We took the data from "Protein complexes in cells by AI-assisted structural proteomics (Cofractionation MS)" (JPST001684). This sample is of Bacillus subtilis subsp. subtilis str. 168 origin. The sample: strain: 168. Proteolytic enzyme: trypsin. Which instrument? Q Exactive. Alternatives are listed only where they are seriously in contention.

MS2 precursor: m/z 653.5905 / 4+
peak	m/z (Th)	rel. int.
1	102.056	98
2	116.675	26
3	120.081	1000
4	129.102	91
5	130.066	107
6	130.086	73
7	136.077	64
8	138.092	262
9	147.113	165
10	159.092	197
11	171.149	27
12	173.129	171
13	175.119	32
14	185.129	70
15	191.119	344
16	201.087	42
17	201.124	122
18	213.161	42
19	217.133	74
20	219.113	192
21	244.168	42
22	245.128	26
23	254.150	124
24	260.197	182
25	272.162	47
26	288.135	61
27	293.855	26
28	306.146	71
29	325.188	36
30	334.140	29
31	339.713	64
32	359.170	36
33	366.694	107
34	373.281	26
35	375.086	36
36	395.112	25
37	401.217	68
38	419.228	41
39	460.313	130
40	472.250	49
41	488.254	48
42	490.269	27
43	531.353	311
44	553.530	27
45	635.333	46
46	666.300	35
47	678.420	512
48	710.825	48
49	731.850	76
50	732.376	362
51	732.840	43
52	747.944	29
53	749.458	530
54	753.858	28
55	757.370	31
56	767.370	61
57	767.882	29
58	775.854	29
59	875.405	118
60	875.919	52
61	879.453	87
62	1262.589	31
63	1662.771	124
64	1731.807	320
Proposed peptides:
1) AFDDDRKVEWSLAESLAFASILK (confidence 99%)
Modified residues: none | Monoisotopic mass: 2610.3330 Da | Bonds covered: 14 of 22 | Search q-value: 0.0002 | Taxon: Bacillus subtilis | Precursor neutral mass: 2610.333 Da
Explained peaks: 147.113 -> y1, 260.197 -> y2, 373.281 -> y3, 460.313 -> y4, 531.353 -> y5, 678.420 -> y6, 339.713 -> y6^2, 749.458 -> y7, 219.113 -> b2, 334.140 -> b3, 1262.589 -> b10, 731.850 -> b12^2, 767.370 -> b13^2, 1662.771 -> b14, 875.405 -> b15^2, 129.102 -> y1-18, 130.086 -> y1-17, 666.300 -> b11-18^2, 1731.807 -> b15-18, 191.119 -> a2, 306.146 -> a3, 173.129 -> internal-SL-28, 185.129 -> internal-LA, 201.087 -> internal-AE, 201.124 -> internal-SL, 254.150 -> internal-SLA-18, 272.162 -> internal-SLA, 419.228 -> internal-SLAF, 102.056 -> imm. E, 120.081 -> imm. F, 159.092 -> imm. W